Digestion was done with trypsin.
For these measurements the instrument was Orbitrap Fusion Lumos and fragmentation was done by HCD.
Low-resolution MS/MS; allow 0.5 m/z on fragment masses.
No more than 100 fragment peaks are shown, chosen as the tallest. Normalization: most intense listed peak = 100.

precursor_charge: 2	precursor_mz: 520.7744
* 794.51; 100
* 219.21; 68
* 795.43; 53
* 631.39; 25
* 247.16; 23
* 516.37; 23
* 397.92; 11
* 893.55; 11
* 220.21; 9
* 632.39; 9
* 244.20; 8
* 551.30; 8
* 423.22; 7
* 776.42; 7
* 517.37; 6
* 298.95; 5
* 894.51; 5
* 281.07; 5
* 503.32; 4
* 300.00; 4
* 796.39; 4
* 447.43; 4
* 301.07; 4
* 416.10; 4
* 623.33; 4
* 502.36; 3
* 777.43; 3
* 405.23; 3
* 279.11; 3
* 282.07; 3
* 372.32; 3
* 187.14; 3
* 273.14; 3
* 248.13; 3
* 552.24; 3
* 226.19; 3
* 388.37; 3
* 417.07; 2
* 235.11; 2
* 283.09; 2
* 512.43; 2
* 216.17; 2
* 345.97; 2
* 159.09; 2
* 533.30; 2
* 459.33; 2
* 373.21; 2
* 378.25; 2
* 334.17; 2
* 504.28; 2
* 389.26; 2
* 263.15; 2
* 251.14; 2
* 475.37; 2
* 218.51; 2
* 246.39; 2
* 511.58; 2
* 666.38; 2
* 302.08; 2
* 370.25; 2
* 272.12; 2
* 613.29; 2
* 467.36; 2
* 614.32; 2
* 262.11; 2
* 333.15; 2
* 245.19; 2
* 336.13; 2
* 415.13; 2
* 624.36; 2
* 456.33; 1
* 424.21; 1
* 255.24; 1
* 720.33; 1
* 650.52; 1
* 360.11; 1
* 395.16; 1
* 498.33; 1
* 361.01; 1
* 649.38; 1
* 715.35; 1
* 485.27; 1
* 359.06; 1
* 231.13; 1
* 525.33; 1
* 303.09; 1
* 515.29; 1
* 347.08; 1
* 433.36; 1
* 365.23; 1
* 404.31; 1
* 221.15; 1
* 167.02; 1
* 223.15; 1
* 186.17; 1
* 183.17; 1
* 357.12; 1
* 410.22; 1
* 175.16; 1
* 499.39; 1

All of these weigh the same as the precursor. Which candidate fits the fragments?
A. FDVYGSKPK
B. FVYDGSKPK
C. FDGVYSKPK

B - FVYDGSKPK.

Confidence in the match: very strong
Ions assigned: 219.21 = a2; 226.19 = y2-H2O; 244.20 = y2; 247.16 = b2; 372.32 = y3; 397.92 = y7²⁺; 459.33 = y4; 516.37 = y5; 517.37 = y5 iso1; 631.39 = y6; 632.39 = y6 iso1; 776.42 = y7-H2O; 794.51 = y7; 795.43 = y7 iso1; 893.55 = y8; 894.51 = b8